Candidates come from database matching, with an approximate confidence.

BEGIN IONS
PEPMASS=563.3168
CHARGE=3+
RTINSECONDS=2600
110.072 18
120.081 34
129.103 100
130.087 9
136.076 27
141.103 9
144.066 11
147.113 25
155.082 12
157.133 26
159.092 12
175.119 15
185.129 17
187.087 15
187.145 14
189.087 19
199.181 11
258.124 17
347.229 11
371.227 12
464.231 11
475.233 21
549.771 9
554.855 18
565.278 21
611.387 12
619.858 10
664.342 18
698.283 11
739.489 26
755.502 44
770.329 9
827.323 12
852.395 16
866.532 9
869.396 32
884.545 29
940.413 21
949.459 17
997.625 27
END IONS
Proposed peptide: IRDLLKPGMVTGMTR
Estimated confidence: confident, 99%
PTMs: none
Mass error: +0.7 ppm
Bonds covered: 7 of 14
From protein: Leukocyte elastase inhibitor isoform X1 (serpinb1, A0AC58I2K6)
Protein positions: 144-158
Organism: Danio rerio
Peaks accounted for: 739.489 = b6, 475.233 = y9²⁺, 565.278 = y5, 664.342 = y6, 949.459 = y9, 852.395 = y8, 175.119 = y1, 611.387 = b5, 464.231 = y4

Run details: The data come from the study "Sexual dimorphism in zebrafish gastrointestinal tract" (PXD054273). organism=Danio rerio. Sample details: material: gastrointestinal tract. The peptides come from proteins digested with trypsin. Acquisition details: instrument Q Exactive HF, fragmentation HCD.